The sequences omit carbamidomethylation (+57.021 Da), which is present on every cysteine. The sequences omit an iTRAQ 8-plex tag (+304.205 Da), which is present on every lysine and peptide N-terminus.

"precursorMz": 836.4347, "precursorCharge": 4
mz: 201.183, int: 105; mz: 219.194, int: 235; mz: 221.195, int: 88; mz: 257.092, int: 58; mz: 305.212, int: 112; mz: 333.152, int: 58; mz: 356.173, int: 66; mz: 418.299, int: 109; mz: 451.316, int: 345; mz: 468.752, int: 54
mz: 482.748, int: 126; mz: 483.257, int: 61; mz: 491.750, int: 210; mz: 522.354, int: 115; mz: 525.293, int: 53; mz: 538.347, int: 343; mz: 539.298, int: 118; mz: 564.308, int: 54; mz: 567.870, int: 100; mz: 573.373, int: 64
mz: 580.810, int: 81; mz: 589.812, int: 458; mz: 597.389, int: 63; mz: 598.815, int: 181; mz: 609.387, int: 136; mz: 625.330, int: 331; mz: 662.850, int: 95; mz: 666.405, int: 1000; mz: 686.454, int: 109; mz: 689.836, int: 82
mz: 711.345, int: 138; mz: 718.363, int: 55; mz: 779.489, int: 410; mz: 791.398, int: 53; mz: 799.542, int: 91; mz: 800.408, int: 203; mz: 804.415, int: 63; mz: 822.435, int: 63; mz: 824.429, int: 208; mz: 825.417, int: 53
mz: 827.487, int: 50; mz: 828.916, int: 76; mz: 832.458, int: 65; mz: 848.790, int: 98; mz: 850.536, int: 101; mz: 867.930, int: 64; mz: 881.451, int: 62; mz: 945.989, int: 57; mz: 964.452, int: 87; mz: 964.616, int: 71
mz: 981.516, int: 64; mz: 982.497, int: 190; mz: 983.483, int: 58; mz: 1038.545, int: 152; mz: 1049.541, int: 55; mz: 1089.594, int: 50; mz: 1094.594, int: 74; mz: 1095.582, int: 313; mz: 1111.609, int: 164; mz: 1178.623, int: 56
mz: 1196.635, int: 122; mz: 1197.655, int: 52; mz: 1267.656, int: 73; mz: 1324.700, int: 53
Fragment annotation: 451.316 = y1; 538.347 = y2; 609.387 = y3; 666.405 = y4; 779.489 = y5; 850.536 = y6; 1111.609 = y8; 945.989 = y15^2+; 1038.545 = y17^2+; 564.308 = b2; 711.345 = b3; 824.429 = b4; 881.451 = b5; 982.497 = b6; 1095.582 = b7; 1196.635 = b8; 1267.656 = b9; 1324.700 = b10; 1094.594 = y8-17; 1178.623 = b8-18; 333.152 = internal GQF; 305.212 = intact tag
Best match: CVM[+15.9949]IGTLTAGQFGIFDTVM[+15.9949]NALGASK (very high, 99%)
Explained intensity: 49%
Bond coverage: 17 of 25
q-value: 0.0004
Source protein: Mitochondrial phosphate carrier protein (PTTT1_LOCUS47326, A0A8J9SF90)
Residues: 228-253
Species: Phaeodactylum tricornutum
Neutral mass: 3341.710 Da
Order taken from the database: C1-V2, F12-V18, M19-N20

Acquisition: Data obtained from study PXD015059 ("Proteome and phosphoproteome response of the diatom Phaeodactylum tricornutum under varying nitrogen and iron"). Organism: Phaeodactylum tricornutum. Recorded for this sample: material: cells. Enzyme used for proteolysis: trypsin. Mass spectrometer: LTQ Orbitrap Velos.